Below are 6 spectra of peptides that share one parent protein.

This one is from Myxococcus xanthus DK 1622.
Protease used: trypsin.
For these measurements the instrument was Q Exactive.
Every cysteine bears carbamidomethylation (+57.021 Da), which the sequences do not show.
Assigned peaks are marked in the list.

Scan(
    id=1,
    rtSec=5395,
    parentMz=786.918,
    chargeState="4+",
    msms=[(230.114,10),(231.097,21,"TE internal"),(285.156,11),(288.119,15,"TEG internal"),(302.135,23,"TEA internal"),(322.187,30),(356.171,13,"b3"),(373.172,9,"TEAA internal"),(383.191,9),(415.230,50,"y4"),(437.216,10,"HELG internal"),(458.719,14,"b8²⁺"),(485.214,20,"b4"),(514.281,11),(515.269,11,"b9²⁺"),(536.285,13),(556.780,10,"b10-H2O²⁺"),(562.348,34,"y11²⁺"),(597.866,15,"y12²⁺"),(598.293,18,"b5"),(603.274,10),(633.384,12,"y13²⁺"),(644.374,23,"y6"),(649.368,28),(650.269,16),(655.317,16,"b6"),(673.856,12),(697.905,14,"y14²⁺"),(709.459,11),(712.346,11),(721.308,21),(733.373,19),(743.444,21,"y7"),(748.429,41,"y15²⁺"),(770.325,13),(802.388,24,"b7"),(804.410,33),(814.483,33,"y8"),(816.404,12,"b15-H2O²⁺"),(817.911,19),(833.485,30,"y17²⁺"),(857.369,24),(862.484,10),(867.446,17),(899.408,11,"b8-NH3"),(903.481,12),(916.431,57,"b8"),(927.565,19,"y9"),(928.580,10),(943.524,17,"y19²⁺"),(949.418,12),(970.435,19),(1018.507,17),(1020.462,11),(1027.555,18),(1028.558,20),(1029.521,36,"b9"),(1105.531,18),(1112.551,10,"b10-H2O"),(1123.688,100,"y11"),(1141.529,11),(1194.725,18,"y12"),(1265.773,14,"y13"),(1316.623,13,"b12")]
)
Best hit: AFHELGFNITEGYGLTEAAPVLAVTKPGNK (near certain, 99%)

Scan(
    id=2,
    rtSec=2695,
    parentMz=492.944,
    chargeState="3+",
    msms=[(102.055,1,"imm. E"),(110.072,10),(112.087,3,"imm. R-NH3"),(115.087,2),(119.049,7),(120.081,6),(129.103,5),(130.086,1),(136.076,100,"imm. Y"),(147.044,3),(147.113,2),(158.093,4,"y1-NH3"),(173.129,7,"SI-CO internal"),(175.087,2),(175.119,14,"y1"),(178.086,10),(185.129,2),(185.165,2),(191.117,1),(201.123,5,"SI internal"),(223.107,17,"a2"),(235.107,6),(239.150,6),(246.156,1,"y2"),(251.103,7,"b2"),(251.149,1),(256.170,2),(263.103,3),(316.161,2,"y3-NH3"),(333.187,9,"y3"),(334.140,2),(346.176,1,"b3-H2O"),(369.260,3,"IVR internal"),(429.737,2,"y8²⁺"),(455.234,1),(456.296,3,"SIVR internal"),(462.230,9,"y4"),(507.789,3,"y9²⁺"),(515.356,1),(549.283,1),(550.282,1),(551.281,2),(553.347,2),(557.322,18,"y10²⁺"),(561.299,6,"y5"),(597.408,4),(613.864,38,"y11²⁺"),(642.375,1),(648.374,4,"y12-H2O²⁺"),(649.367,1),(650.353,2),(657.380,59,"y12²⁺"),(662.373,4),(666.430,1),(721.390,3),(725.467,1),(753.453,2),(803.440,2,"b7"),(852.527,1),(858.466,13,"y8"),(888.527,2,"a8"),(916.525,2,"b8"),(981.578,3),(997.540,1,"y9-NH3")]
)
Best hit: YSIVRPSIVESAR (near certain, 99%)

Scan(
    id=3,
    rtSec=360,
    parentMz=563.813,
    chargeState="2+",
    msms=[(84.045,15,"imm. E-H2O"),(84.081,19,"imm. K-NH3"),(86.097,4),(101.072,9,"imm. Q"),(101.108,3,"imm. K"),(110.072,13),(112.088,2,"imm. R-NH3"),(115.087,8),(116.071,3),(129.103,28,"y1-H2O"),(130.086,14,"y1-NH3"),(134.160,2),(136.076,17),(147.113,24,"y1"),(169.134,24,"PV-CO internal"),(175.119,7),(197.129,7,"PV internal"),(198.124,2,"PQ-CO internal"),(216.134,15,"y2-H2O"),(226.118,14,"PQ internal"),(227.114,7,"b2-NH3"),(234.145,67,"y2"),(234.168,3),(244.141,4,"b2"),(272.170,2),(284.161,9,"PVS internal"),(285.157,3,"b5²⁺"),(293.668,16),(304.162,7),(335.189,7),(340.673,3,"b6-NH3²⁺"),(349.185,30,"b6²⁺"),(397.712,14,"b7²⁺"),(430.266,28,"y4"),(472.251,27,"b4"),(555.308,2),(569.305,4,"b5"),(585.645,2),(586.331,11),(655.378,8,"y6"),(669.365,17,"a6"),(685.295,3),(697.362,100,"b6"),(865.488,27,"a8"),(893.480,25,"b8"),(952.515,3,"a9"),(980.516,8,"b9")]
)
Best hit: SRVEPQPVSK (near certain, 99%)

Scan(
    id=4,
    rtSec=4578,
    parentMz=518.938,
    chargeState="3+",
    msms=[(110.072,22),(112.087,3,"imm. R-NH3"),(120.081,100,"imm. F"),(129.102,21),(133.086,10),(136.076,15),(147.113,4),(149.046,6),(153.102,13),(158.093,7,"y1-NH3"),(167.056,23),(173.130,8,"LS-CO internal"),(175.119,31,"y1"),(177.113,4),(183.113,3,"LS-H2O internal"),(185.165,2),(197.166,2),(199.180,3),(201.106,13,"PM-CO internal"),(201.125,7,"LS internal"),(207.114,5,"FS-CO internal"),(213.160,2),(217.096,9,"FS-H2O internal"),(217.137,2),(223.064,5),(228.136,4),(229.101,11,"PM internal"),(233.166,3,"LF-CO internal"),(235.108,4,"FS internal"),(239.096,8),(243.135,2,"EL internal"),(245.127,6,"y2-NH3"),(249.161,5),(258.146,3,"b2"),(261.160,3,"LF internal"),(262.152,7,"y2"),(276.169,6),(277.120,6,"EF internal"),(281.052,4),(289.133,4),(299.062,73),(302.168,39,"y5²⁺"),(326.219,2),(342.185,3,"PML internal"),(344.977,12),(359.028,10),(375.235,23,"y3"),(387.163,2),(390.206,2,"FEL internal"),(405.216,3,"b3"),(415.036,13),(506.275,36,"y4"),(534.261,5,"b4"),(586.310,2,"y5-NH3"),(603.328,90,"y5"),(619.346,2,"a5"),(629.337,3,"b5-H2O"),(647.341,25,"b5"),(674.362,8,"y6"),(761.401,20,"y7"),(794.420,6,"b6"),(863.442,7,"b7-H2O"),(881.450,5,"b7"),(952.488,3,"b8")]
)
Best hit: KEFELFSAPMLSR (near certain, 99%)

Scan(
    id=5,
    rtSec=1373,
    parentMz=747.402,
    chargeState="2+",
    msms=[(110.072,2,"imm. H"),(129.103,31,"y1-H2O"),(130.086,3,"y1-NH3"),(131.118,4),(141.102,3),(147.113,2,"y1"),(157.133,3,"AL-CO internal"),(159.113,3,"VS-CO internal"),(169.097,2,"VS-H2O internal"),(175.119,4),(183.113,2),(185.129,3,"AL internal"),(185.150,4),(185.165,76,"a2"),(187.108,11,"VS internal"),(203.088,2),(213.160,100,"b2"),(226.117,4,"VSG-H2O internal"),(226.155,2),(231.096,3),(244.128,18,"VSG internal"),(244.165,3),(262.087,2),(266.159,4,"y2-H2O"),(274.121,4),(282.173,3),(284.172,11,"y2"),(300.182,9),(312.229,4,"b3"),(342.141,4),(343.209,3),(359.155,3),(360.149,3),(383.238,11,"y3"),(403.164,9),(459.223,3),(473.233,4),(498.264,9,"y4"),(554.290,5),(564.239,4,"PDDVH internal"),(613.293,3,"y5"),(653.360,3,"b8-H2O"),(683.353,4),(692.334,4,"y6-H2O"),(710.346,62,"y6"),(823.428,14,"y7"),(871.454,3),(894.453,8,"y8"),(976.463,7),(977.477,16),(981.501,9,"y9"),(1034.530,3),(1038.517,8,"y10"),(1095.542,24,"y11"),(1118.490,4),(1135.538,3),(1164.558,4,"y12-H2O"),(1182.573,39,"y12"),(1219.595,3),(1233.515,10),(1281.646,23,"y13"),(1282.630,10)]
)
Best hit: VIVSGGSALPDDVHK (near certain, 99%)

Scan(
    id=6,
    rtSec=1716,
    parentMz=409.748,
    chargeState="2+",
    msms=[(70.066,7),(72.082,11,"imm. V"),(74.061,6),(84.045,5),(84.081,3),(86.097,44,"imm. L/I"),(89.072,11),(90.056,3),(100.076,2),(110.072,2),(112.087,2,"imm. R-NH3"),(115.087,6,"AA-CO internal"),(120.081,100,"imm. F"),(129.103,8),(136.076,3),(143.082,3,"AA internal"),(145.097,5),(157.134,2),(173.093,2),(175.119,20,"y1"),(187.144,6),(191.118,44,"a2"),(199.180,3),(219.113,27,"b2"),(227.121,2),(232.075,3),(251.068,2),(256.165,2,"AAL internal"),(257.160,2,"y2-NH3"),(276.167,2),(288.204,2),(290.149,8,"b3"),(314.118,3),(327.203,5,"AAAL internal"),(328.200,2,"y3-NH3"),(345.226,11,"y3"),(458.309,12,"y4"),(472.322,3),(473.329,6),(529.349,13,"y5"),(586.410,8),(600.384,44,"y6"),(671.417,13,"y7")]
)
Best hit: FAAALAVR (near certain, 99%)

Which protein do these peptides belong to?
Long-chain-fatty-acid CoA ligase (MXAN_1528, Q1DC43).

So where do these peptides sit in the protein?
FAAALAVR (147-154), YSIVRPSIVESAR (298-310), SRVEPQPVSK (416-425), KEFELFSAPMLSR (426-438), VIVSGGSALPDDVHK (874-888), AFHELGFNITEGYGLTEAAPVLAVTKPGNK (889-918).

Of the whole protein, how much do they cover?
89 of its 1470 residues (6%).